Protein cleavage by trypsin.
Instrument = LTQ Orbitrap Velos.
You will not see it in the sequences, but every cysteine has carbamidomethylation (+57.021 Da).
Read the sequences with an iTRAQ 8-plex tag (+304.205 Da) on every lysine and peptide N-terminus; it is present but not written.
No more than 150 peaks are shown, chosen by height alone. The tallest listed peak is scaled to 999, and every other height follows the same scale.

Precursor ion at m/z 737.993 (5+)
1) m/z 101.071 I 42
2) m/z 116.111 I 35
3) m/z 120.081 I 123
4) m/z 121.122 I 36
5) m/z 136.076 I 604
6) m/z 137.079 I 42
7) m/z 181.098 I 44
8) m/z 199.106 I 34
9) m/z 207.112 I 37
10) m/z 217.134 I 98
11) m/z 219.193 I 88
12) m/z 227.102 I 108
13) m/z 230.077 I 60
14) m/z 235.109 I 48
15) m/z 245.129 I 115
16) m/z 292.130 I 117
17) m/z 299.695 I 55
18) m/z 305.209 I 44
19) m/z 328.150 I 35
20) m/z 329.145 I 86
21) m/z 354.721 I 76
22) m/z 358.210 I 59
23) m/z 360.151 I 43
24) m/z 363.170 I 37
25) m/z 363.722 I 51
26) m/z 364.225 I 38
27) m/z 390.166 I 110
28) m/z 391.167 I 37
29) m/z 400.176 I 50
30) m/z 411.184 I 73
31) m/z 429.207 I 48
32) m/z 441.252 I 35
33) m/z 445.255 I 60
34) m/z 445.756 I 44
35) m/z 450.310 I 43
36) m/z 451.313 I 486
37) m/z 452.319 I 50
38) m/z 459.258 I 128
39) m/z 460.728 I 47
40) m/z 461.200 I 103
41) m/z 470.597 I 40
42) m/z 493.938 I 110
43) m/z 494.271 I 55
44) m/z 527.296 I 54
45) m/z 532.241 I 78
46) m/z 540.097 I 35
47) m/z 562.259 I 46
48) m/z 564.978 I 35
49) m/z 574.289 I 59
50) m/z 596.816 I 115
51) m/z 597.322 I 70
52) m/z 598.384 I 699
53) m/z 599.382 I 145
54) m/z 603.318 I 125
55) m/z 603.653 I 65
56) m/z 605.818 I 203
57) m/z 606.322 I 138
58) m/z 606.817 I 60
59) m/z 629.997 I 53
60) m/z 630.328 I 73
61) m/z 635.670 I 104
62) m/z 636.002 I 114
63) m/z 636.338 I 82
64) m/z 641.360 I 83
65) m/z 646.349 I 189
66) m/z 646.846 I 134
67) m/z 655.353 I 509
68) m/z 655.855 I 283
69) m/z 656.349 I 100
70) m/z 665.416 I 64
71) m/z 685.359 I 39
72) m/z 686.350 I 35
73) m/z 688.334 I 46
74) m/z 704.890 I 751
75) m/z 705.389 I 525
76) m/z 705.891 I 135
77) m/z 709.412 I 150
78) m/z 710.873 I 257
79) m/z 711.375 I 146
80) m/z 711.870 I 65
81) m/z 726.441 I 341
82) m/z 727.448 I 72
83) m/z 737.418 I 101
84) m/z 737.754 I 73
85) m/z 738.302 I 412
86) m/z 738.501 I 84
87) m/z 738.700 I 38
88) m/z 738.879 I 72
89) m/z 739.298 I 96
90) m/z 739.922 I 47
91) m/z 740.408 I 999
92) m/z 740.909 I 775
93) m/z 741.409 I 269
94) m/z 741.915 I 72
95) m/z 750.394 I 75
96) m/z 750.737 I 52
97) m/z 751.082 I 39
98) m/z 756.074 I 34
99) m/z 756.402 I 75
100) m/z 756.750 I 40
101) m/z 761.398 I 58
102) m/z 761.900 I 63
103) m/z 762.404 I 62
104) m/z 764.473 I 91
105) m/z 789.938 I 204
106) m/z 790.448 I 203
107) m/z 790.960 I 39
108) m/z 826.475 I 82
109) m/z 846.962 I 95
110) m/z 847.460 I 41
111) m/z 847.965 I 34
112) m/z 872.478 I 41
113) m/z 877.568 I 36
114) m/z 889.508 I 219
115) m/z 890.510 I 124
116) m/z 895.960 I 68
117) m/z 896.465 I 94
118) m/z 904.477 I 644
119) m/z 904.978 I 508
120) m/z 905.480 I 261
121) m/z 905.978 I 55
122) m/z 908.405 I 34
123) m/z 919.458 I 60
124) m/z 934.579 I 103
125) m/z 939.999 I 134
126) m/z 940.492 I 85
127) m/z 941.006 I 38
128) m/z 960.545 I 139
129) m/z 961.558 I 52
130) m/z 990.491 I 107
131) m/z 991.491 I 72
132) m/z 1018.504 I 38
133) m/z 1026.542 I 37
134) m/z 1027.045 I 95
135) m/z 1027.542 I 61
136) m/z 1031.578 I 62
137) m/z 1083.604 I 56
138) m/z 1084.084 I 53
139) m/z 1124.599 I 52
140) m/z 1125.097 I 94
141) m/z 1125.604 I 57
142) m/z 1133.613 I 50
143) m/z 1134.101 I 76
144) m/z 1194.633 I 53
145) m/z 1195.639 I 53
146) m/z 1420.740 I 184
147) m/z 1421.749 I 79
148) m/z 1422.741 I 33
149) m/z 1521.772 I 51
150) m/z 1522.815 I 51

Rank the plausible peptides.
AALEHPDATVVAVNDPFLTPEYAAYQFK [confident]

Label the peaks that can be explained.
101.07 immonium Q, 116.11 reporter ion, 121.12 reporter ion, 136.08 immonium Y, 137.08 immonium Y M+1, 181.10 int(TP-H2O), 199.11 int(TP), 207.11 int(YA-CO), 217.13 int(PF-CO), 227.10 int(PE), 230.08 int(ND), 235.11 int(YA), 245.13 int(PF), 292.13 int(YQ), 299.70 y_2^2, 305.21 whole tag, 328.15 int(TPE), 329.15 int(VND), 358.21 int(PFL), 363.72 y_3^2, 364.23 y_3^2 M+1, 390.17 int(PEY), 391.17 int(PEY) M+1, 445.26 y_4^2, 445.76 y_4^2 M+1, 451.31 y_1, 452.32 y_1 M+1, 459.26 int(PFLT), 461.20 int(PEYA), 532.24 int(PEYAA), 596.82 b_9-H2O^2, 597.32 b_9-H2O^2 M+1, 598.38 y_2, 599.38 y_2 M+1, 605.82 b_9^2, 606.32 b_9^2 M+1, 646.35 b_10-H2O^2, 646.85 b_10-H2O^2 M+1, 655.35 b_10^2, 655.86 b_10^2 M+1, 704.89 b_11^2, 705.39 b_11^2 M+1, 705.89 b_11^2 M+2, 709.41 y_3-NH3, 710.87 y_9^2, 711.38 y_9^2 M+1, 711.87 y_9^2 M+2, 726.44 y_3, 727.45 y_3 M+1, 740.41 b_12^2, 740.91 b_12^2 M+1, 741.41 b_12^2 M+2, 741.92 b_12^2 M+3, 761.40 y_10^2, 761.90 y_10^2 M+1, 762.40 y_10^2 M+2, 789.94 b_13^2, 826.48 b_5, 846.96 b_14^2, 847.46 b_14^2 M+1, 847.97 b_14^2 M+2, 872.48 y_4-NH3, 889.51 y_4, 890.51 y_4 M+1, 895.96 b_15-NH3^2, 896.47 b_15-NH3^2 M+1, 904.48 b_15^2, 904.98 b_15^2 M+1, 905.48 b_15^2 M+2, 905.98 b_15^2 M+3, 940.00 y_13^2, 960.55 y_5, 1026.54 b_17^2, 1031.58 y_6, 1124.60 b_19-H2O^2, 1125.10 b_19-NH3^2, 1125.60 b_19-NH3^2 M+1, 1133.61 b_19^2, 1194.63 y_7, 1195.64 y_7 M+1, 1420.74 y_9, 1421.75 y_9 M+1, 1422.74 y_9 M+2, 1521.77 y_10

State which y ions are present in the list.
y1, y2, y3, y4, y5, y6, y7, y9, y10 and y13.